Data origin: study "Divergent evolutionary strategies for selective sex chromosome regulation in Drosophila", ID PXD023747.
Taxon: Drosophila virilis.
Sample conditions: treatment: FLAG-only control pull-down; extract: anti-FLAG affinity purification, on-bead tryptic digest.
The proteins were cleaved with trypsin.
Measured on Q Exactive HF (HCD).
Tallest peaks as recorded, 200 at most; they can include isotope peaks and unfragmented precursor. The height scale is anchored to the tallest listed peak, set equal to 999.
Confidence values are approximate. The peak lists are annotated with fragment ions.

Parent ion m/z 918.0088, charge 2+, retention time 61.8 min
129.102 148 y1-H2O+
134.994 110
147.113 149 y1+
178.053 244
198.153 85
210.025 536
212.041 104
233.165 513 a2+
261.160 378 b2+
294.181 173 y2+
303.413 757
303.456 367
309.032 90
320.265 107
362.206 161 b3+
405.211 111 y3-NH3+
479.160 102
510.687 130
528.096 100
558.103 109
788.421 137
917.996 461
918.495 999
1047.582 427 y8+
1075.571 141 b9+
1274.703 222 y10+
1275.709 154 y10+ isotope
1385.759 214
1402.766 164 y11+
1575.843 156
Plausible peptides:
- LFTAQNIMRPQIQFK [90%]
Modifications: none; Precursor error: +5.8 ppm; Matched intensity: 36%; Neutral mass: 1834.003 Da; Order taken from the database: L1-F2, N6-I7, M8-R9, P10-Q13